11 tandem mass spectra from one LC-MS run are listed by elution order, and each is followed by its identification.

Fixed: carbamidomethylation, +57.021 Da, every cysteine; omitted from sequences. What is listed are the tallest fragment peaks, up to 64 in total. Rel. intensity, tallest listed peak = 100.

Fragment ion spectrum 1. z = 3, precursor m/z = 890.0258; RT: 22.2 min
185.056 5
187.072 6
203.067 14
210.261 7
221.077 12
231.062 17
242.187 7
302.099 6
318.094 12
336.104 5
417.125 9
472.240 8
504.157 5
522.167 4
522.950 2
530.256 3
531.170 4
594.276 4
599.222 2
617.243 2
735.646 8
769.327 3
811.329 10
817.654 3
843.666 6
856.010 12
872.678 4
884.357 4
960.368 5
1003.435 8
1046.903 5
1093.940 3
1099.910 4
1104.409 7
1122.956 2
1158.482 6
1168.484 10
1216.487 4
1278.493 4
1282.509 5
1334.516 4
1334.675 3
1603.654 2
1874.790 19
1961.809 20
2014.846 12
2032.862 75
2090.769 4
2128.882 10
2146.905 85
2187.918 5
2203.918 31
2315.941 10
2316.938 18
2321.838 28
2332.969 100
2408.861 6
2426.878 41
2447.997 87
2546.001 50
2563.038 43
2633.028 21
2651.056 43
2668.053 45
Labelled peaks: {"y2+ +DS": 221.077, "y3+ +D": 336.104, "y5+ +GE": 522.167, "y22+": 2426.878, "b2+ +IK": 242.187, "b4+ +DD": 472.240, "b10++": 594.276, "b14+": 1603.654, "b16+ +RD": 1874.790, "b17+ +S": 1961.809, "b18+ +A": 2032.862, "b19+ +N": 2146.905, "b20+ +G": 2203.918, "b21+ +E": 2332.969, "b22+ +D": 2447.997, "b23+ +D": 2563.038, "y2-H2O+": 203.067, "y3-H2O+": 318.094, "y5-H2O+": 504.157, "y22-H2O+": 2408.861, "b18-H2O+": 2014.846, "b19-H2O+": 2128.882, "b21-NH3+": 2315.941, "b21-NH3++": 1158.482, "b23-NH3+": 2546.001, "precursor-NH3+++": 884.357, "precursor+": 2668.053, "int. EG": 187.072, "int. DD": 231.062, "int. GED": 302.099, "int. GEDD": 417.125, "b21-NH3+ M+1": 2316.938}
Possible identities:
  IKDDEKEAEEGEDDRDSANGEDDS (99%)
Share of listed intensity explained: 77%
Backbone bonds with an ion: 12 of 23

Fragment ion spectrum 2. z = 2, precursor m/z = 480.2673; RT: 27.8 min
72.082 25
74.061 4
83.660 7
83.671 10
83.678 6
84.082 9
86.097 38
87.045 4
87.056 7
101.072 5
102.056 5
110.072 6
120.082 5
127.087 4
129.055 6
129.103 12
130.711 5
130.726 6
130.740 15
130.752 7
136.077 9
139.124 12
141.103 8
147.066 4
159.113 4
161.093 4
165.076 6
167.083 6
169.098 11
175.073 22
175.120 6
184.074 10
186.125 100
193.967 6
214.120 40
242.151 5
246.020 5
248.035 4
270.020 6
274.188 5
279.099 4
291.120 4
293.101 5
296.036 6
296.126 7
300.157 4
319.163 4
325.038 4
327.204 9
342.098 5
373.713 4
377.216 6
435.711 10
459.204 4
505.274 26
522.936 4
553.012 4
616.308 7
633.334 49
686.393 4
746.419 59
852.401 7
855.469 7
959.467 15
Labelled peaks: {"y1+ +R": 175.120, "y3+ +TT": 377.216, "y4+ +Q": 505.274, "y5+ +Q": 633.334, "y6+ +I": 746.419, "y6++": 373.713, "b2+ +NV": 214.120, "b3+ +I": 327.204, "y5-NH3+": 616.308, "a1+": 87.056, "a2+": 186.125, "int. IQ": 242.151, "imm. V": 72.082, "imm. T": 74.061, "imm. L/I": 86.097, "imm. Q": 101.072}
Possible identities:
  NVIQQTTR (99%)
Share of listed intensity explained: 54%
Backbone bonds with an ion: 5 of 7

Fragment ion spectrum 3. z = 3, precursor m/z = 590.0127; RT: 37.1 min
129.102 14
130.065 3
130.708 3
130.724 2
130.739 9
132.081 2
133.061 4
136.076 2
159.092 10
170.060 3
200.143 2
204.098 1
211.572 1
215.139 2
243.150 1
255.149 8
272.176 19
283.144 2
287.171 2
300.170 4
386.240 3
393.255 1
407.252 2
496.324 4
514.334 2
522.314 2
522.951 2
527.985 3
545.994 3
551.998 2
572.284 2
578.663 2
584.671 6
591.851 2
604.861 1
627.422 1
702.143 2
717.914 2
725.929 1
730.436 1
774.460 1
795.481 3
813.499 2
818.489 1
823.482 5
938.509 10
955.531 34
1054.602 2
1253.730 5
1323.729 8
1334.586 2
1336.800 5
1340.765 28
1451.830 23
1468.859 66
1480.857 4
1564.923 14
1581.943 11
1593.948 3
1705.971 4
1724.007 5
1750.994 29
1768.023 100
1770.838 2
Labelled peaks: {"y1+ +N": 133.061, "y2+ +A": 204.098, "y5++ +KLQ": 287.171, "y8+ +PER": 955.531, "y9+ +V": 1054.602, "y10++ +K": 591.851, "y11+ +A": 1253.730, "y12+ +S": 1340.765, "y13+ +K": 1468.859, "y14+ +L": 1581.943, "y14+++": 527.985, "b2+ +WL": 300.170, "b7+": 813.499, "b7++": 407.252, "b13+": 1564.923, "b14++ +A": 818.489, "y8-NH3+": 938.509, "y12-NH3+": 1323.729, "y13-NH3+": 1451.830, "y13-H2O++": 725.929, "b7-H2O+": 795.481, "b13-NH3++": 774.460, "a2+": 272.176, "precursor+": 1768.023, "int. SAKV": 386.240, "imm. W": 159.092}
Possible identities:
  WLKSAKVPERKLQAN (99%)
Share of listed intensity explained: 71%
Backbone bonds with an ion: 10 of 14

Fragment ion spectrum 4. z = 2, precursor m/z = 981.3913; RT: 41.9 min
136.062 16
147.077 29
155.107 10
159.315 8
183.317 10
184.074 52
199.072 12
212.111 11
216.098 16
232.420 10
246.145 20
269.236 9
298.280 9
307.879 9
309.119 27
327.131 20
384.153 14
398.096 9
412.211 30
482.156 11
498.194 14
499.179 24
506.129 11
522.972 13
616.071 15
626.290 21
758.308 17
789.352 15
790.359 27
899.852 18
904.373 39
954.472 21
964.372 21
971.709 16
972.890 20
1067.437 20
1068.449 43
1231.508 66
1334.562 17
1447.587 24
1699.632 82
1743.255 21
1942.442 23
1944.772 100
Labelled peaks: {"y1+ +Q": 147.077, "y2+ +V": 246.145, "y6+": 626.290, "y7+ +Y": 789.352, "y8+ +D": 904.373, "y9+ +Y": 1067.437, "b2+ +QS": 216.098, "b2-NH3+": 199.072, "b3-NH3+": 327.131, "b4-NH3+": 384.153, "b5-H2O+": 498.194, "b5-NH3+": 499.179, "b15-NH3+": 1699.632, "b16-NH3++": 899.852, "precursor-NH3++": 972.890}
Possible identities:
  QSQGDSEYYDYGHGEVQ (90%)
Share of listed intensity explained: 36%
Backbone bonds with an ion: 7 of 16

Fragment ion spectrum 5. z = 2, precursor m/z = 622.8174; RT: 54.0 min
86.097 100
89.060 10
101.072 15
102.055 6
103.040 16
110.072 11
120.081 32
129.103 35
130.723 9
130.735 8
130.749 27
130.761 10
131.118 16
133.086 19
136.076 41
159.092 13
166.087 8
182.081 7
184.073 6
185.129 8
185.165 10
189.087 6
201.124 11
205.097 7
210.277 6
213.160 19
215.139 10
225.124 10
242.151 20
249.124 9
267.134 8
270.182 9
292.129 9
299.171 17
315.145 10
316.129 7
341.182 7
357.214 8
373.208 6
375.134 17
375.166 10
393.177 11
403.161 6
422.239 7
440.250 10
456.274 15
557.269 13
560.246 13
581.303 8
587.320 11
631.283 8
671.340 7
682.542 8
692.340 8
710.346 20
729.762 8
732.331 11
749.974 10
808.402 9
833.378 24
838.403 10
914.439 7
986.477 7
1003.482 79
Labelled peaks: {"y1+ +F": 166.087, "y4+ +HEQ": 560.246, "y5+ +A": 631.283, "y6+ +T": 732.331, "y7+ +T": 833.378, "y9+ +GL": 1003.482, "b2+ +IQ": 242.151, "b3+ +G": 299.171, "y10-H2O++": 557.269, "b2-NH3+": 225.124, "int. GLTT": 373.208, "imm. L/I": 86.097, "imm. Q": 101.072, "imm. E": 102.055, "imm. H": 110.072, "imm. F": 120.081}
Possible identities:
  IQGLTTAHEQF (99%)
Share of listed intensity explained: 40%
Backbone bonds with an ion: 7 of 10

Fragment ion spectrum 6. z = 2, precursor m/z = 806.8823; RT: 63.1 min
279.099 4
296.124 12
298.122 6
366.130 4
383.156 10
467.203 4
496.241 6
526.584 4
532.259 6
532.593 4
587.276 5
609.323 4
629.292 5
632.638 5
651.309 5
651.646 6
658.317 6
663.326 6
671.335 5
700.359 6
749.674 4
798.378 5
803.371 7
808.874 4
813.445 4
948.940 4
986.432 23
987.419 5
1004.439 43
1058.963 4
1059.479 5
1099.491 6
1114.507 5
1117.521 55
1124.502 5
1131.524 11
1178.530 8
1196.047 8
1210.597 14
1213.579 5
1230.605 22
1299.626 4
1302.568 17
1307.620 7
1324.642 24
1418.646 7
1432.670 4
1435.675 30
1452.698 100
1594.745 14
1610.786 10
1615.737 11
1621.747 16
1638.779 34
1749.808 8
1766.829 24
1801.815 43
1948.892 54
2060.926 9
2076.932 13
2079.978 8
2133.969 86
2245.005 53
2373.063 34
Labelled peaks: {"y2+ +NY": 296.124, "y3+ +S": 383.156, "y4+ +L": 496.241, "y5+ +L": 609.323, "b8++": 467.203, "b9+ +A": 1004.439, "b10+ +L": 1117.521, "b11+ +L": 1230.605, "y2-NH3+": 279.099, "y3-NH3+": 366.130, "b9-H2O+": 986.432, "b9-NH3+": 987.419, "b11-NH3+": 1213.579, "b12-H2O+": 1299.626}
Possible identities:
  [Acetyl]-M[Oxidation]EVKDANSALLSNY (90%)
Share of listed intensity explained: 21%
Backbone bonds with an ion: 5 of 13

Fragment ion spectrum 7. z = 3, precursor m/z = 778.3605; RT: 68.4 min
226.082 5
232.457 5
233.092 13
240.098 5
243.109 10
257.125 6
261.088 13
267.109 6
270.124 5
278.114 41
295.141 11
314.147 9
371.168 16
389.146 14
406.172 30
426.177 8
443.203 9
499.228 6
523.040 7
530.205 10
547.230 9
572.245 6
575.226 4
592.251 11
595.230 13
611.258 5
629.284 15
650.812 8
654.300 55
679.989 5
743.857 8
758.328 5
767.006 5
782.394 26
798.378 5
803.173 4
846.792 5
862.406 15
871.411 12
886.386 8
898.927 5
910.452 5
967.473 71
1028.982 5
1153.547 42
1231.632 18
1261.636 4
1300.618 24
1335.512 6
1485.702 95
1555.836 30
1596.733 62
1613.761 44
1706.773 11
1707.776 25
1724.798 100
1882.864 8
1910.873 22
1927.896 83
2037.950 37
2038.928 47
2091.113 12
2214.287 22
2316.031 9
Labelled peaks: {"y3+ +SQH": 371.168, "y5+ +PW": 654.300, "y6+ +K": 782.394, "y7+ +Q": 910.452, "y8+ +G": 967.473, "y9+ +W": 1153.547, "y10+ +F": 1300.618, "y10++": 650.812, "y12+ +GQ": 1485.702, "y13+ +Q": 1613.761, "y14++ +Q": 871.411, "y15+ +W": 1927.896, "b2+ +YN": 278.114, "b3+ +Q": 406.172, "b4+ +W": 592.251, "y2-NH3+": 267.109, "y4-H2O++": 270.124, "y13-NH3+": 1596.733, "y13-H2O++": 798.378, "y14-NH3+": 1724.798, "y14-H2O++": 862.406, "y15-NH3+": 1910.873, "y16-H2O+": 2037.950, "y16-NH3+": 2038.928, "b2-NH3+": 261.088, "b3-NH3+": 389.146, "b4-NH3+": 575.226, "int. NQ": 243.109, "int. QQ": 257.125, "int. QQG": 314.147, "int. QWQ": 443.203, "int. PWSQ": 499.228}
Possible identities:
  YNQWQQGQFWGQKPWSQH (99%)
Share of listed intensity explained: 75%
Backbone bonds with an ion: 12 of 17

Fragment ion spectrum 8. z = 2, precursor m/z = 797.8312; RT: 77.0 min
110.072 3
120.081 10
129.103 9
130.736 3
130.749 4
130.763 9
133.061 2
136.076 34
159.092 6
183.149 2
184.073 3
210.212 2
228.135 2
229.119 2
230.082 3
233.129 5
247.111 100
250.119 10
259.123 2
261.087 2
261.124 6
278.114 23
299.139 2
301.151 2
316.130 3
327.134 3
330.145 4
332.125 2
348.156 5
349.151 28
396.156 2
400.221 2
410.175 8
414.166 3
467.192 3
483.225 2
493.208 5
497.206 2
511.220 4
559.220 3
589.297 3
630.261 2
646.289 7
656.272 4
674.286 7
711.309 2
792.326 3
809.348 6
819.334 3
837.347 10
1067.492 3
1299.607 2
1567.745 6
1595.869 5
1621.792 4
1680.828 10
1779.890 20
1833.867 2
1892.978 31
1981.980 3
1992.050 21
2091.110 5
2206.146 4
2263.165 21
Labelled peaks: {"y2+ +PM": 247.111, "y3+ +Y": 410.175, "b2+ +NY": 278.114, "b3+ +A": 349.151, "b2-NH3+": 261.087, "b3-NH3+": 332.125, "a2+": 250.119, "int. YP-CO": 233.129, "int. YP": 261.124, "int. YY-CO": 299.139, "int. YY": 327.134, "int. PYS-H2O": 330.145, "int. PYS": 348.156, "int. YSY-H2O": 396.156, "int. YSY": 414.166, "int. YPYS": 511.220, "int. PYSYY": 674.286, "int. PYSYYY": 837.347, "imm. Y": 136.076}
Possible identities:
  NYAYPYSYYYPM (90%)
Share of listed intensity explained: 51%
Backbone bonds with an ion: 4 of 11

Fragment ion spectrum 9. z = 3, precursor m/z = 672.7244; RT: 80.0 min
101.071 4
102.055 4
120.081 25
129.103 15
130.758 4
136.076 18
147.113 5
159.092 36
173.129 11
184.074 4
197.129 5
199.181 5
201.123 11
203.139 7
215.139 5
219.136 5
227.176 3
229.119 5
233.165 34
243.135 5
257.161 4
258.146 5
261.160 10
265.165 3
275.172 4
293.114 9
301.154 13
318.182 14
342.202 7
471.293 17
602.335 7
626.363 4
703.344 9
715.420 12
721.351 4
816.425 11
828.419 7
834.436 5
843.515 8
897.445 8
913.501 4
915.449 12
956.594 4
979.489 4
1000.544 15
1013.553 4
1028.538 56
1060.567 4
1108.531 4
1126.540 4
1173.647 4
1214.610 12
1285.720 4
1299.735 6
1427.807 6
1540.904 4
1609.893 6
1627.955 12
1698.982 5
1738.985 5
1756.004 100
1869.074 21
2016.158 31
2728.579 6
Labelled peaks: {"y1+ +K": 147.113, "y2+ +Q": 275.172, "y4+ +PV": 471.293, "y5+ +M": 602.335, "y6+ +I": 715.420, "y7+ +K": 843.515, "y8+ +L": 956.594, "y11+ +DEV": 1299.735, "y13+ +LK": 1540.904, "y14+ +S": 1627.955, "y15+ +A": 1698.982, "y16+ +G": 1756.004, "y17+ +L": 1869.074, "b2+ +FL": 261.160, "b3+ +G": 318.182, "b10+": 1060.567, "b11+ +L": 1173.647, "y1-H2O+": 129.103, "y2-H2O+": 257.161, "y2-NH3+": 258.146, "y16-NH3+": 1738.985, "a2+": 233.165, "precursor+": 2016.158, "int. SL-CO": 173.129, "int. PV": 197.129, "int. SL": 201.123, "int. EV": 229.119, "int. EVL": 342.202, "imm. Q": 101.071, "imm. E": 102.055, "imm. F": 120.081}
Possible identities:
  FLGASLKDEVLKIMPVQK (99%)
Share of listed intensity explained: 57%
Backbone bonds with an ion: 13 of 17

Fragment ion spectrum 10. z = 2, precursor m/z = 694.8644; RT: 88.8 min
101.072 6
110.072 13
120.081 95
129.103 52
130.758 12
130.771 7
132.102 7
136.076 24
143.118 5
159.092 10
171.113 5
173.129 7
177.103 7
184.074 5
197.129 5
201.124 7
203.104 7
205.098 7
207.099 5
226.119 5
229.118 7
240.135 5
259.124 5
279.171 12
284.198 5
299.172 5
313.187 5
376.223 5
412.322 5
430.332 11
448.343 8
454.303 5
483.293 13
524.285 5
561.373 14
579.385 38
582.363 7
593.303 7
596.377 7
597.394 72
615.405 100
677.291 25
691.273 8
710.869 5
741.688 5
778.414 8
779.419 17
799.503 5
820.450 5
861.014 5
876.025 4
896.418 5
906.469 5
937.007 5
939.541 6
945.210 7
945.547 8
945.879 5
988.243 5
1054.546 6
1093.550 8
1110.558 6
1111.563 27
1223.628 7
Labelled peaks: {"y1+ +L": 132.102, "y2+ +F": 279.171, "y7+": 778.414, "b2+ +AV": 171.113, "b6+": 524.285, "b10+": 906.469, "b12+ +FG": 1110.558, "b7-H2O+": 593.303, "a2+": 143.118, "imm. Q": 101.072, "imm. F": 120.081}
Possible identities:
  AVGPAQSPPTFGFL (90%)
Share of listed intensity explained: 20%
Backbone bonds with an ion: 6 of 13

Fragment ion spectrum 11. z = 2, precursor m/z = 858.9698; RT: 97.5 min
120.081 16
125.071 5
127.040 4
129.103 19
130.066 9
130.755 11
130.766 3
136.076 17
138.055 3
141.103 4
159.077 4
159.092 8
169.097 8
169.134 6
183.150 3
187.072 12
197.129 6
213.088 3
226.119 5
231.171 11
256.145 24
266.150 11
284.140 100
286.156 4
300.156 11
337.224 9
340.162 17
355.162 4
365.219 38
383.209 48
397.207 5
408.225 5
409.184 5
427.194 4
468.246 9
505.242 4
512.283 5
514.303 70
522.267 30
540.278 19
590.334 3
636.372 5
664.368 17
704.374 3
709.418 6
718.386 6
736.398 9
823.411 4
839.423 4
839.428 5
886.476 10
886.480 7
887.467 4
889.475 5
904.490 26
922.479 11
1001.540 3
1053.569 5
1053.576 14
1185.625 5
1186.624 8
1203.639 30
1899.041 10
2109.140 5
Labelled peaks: {"y2+ +VL": 231.171, "y4+ +PW": 514.303, "y10+": 1053.576, "b2+ +DA": 187.072, "b3+ +L": 300.156, "b4+ +P": 397.207, "b5+ +A": 468.246, "b7+ +PV": 664.368, "b10+ +PGA": 889.475, "b13+ +NSI": 1203.639, "b13-H2O+": 1185.625, "a2+": 159.077, "a7+": 636.372, "int. PGA": 226.119, "int. PAP": 266.150, "int. PGAN": 340.162, "int. PAPV": 365.219, "int. PWV": 383.209, "int. PGANS": 427.194, "int. PGANSI": 540.278, "imm. W": 159.092}
Possible identities:
  DALPAPVPGANSIPWVL (99%)
Share of listed intensity explained: 44%
Backbone bonds with an ion: 8 of 16

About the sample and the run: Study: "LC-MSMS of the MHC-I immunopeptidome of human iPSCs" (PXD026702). Sample from Homo sapiens. Cell pellets lysed in detergent buffer, MHC-I complexes immunoprecipitated with W6/32 beads, acid-eluted, peptides desalted on C18 stage tips; nanoLC C18 (56 or 106 min gradient) on Q Exactive HF, positive mode, top-20 DDA. The sample: strain: Fibro-iPSC; material: cells; treatment: untreated; extract: MHC class I immunoprecipitation (W6/32). The workflow contained no protease digestion step. Instrument used: Q Exactive HF.